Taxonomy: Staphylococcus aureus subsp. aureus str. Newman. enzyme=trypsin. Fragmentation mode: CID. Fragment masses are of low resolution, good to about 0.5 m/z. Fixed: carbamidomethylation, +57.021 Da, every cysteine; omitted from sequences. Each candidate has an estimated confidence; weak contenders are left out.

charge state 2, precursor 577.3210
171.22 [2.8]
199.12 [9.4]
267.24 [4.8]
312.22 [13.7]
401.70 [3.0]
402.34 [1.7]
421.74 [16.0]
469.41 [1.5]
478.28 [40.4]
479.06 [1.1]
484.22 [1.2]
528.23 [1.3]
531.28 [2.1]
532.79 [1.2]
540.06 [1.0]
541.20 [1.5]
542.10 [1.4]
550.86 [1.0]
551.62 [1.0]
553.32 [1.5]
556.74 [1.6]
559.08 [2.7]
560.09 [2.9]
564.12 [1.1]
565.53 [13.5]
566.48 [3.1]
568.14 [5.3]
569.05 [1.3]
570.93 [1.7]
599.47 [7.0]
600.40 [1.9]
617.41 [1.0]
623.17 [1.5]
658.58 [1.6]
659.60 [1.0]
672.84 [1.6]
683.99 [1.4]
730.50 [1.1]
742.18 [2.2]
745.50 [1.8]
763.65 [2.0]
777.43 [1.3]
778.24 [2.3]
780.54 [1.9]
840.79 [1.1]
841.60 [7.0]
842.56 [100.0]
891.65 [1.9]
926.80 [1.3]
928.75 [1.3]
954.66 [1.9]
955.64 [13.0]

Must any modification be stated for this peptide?
Yes, the peptide carries a heavy SILAC label on K11.

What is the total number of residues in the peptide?
It contains 11 residues.

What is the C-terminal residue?
Lysine, symbol K.

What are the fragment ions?
171.22	a(2)
199.12	b(2)
312.22	b(3)
421.74	y(8)++
478.28	y(9)++
842.56	y(8)
955.64	y(9)

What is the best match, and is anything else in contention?
VVIPSGPYDAK[Label:13C(6)15N(2)] (0.99)

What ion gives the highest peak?
Peak at m/z 842.56, assigned y(8): the last 8 residues (PSGPYDAK), charge 1+.

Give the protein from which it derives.
Pyruvate dehydrogenase E1 component subunit beta (pdhB, P0A0A3), residues 145 to 155 (shared; other genes: 2).